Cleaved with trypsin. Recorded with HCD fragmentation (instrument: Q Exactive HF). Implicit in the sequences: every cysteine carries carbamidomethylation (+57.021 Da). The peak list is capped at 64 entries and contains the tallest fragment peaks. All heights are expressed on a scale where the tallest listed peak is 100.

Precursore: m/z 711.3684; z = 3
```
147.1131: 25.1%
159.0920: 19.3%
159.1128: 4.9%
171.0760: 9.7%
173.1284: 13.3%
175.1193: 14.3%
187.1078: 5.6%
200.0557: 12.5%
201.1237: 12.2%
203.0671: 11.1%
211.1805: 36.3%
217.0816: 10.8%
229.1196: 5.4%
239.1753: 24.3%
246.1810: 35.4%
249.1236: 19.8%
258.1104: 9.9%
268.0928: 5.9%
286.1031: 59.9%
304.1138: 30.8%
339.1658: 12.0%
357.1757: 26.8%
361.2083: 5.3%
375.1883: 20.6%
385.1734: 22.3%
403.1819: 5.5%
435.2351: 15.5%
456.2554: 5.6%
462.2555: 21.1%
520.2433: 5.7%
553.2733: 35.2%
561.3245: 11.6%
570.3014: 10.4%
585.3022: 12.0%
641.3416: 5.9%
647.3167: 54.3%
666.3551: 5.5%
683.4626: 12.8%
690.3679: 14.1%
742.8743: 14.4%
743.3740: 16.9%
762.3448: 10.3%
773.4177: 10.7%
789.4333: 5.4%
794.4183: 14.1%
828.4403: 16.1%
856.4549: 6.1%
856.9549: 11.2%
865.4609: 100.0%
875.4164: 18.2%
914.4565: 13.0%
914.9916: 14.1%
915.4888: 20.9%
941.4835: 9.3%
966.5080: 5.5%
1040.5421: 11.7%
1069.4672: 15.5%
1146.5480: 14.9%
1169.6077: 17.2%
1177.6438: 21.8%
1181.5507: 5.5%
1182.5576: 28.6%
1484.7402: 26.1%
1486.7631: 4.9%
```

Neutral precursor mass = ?
Result 2131.083 Da; calc: (m/z − 1.00728) × 3.

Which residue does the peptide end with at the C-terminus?
Lysine, symbol K.

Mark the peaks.
865.4609 → y15++
286.1031 → b3-H2O
246.1810 → y2
553.2733 → int(PSPRD)
304.1138 → b3
357.1757 → int(DLQ)
147.1131 → y1
385.1734 → b4-H2O
1177.6438 → y10
462.2555 → y4
915.4888 → y16++ isotope
375.1883 → a4
914.9916 → y16++
690.3679 → y6
561.3245 → y5
856.9549 → y15-H2O++ isotope
203.0671 → b2
773.4177 → y13++
856.4549 → y15-H2O++
403.1819 → b4
666.3551 → int(PSPRDL)
789.4333 → y7
361.2083 → y3

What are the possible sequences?
SDTVPSPRDLQFVEVTDVK
Confidence: 99%
Close rivals: n/a